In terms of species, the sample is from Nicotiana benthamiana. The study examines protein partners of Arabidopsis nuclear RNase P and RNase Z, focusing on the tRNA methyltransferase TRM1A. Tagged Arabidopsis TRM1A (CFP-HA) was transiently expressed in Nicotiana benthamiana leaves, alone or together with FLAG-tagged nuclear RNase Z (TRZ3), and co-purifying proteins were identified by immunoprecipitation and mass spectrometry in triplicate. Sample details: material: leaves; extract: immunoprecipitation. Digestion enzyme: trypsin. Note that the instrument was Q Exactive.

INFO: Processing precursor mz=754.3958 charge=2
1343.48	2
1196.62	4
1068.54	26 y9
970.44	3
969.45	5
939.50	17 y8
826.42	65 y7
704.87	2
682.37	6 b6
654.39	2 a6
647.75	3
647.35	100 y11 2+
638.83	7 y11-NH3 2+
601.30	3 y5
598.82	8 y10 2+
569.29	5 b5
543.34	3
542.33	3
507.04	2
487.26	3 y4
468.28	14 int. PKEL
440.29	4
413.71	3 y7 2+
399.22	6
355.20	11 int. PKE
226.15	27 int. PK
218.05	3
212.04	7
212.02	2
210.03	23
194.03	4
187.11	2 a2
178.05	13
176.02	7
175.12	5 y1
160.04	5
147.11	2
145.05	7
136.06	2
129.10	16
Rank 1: VDPKELPQNSPQR 0.99
Elemental formula: C64H106N20O22
Calculated mass: 1506.7791 Da
Matched intensity: 70%
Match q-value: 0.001
Measured neutral mass: 1506.777 Da